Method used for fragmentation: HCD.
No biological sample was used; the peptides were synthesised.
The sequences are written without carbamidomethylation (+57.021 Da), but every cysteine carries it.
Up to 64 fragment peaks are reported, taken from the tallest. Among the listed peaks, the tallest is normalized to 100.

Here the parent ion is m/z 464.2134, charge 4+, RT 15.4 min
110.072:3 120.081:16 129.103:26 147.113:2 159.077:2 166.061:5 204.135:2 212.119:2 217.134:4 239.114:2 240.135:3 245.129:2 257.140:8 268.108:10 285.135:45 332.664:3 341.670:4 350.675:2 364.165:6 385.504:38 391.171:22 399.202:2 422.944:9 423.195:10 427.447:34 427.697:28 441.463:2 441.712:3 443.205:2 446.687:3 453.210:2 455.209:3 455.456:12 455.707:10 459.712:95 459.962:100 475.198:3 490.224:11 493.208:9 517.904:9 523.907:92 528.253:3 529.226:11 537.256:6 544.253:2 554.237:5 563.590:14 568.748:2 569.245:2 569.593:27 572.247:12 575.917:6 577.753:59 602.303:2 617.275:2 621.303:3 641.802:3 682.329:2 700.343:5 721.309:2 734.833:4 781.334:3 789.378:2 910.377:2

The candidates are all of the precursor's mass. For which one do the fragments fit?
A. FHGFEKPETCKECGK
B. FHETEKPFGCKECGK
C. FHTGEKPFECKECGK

Option C. Looking at matched b and y ions, we get 12 for A, 12 for B and 24 for C.

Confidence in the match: very high
Annotated peaks: y1 +K 147.113, y2 +G 204.135, y3 +C 364.165, y4 +E 493.208, y5 +K 621.303, y6 +C 781.334, y6²⁺ 391.171, y7 +E 910.377, y8²⁺ +F 529.226, y9²⁺ +P 577.753, y9³⁺ 385.504, y10²⁺ +K 641.802, y12²⁺ +GE 734.833, y12³⁺ 490.224, y13³⁺ +T 523.907, y14³⁺ +H 569.593, y14⁴⁺ 427.447, b2 +FH 285.135, b4 +TG 443.205, b5 +E 572.247, b6 +K 700.343, b6²⁺ 350.675, b7²⁺ +P 399.202, b9²⁺ +FE 537.256, b10²⁺ +C 617.275, y1-H2O 129.103, y4-H2O 475.198, y7-H2O²⁺ 446.687, y9-H2O²⁺ 568.748, y9-NH3²⁺ 569.245, b5-H2O 554.237, b6-H2O 682.329, b6-H2O²⁺ 341.670, b9-H2O²⁺ 528.253, a2 257.140, a5 544.253, precursor-H2O⁴⁺ 459.712, precursor-NH3⁴⁺ 459.962, TG internal 159.077, PF-CO internal 217.134, HT internal 239.114, PF internal 245.129, immonium H 110.072, immonium F 120.081, y14⁴⁺ isotope 427.697